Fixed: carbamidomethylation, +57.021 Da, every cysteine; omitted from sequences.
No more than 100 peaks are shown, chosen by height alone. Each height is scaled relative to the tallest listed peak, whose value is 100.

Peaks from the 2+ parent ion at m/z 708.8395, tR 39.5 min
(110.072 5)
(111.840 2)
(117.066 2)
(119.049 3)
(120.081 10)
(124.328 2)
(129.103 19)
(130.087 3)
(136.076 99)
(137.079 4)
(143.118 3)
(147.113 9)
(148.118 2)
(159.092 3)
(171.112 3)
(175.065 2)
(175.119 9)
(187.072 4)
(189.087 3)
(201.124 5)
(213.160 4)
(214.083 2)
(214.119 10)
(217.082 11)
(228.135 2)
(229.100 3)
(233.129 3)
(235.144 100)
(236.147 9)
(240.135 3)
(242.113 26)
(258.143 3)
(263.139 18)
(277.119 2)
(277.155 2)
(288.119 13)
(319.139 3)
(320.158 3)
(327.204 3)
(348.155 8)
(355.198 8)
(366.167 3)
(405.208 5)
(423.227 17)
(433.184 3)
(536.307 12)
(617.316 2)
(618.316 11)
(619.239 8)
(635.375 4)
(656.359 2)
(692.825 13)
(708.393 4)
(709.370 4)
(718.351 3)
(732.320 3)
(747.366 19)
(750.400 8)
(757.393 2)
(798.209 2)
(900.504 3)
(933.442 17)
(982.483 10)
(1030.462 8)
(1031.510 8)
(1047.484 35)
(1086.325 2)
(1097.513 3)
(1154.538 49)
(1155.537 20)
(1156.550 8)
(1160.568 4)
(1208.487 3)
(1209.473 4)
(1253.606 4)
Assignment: YVGDTMDVLFEK
Match probability: 99%
Chemical formula: C64H97N13O21S | Calculated monoisotopic mass: 1415.6643 Da | Mass error: +0.1 ppm | Intensity explained: 58% | Cleavages seen: 9 of 11 | From protein: 3-hydroxyanthranilate 3,4-dioxygenase (HAAO, P46952) | Residues: 119-130 | Protein's organism: Homo sapiens | Stretches of unproven order: T5-M6, F10-E11
Assignments: imm(F) (120.081), y1-H2O+ (129.103), y1-NH3+ (130.087), imm(Y) (136.076), imm(Y) iso1 (137.079), y1+ (147.113), y1+ iso1 (148.118), internal VL (213.160), a2+ (235.144), a2+ iso1 (236.147), y2-H2O+ (258.143), b2+ (263.139), internal FE (277.119), b3+ (320.158), y3-H2O+ (405.208), y3+ (423.227), y4+ (536.307), y5+ (635.375), y6+ (750.400), y8+ (982.483), y9+ (1097.513), y10+ (1154.538), y10+ iso1 (1155.537), y10+ iso2 (1156.550), y11+ (1253.606)
Probable second peptide in the scan: TDAVEALTALNHY, charge 2, m/z 709.35; its peaks: b2+ (217.082), b3+ (288.119), y2+ (319.139), y3+ (433.184), y6+ (718.351), y9+ (1031.510)

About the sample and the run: The sample material stems from Homo sapiens. Experimental condition: run type: fraction series; strain: Hep3B; material: cells; health: hepatocellular carcinoma; method: Q Exactive, data-dependent LC-MS/MS; fraction: fraction 4. The peptide ions were fragmented by HCD.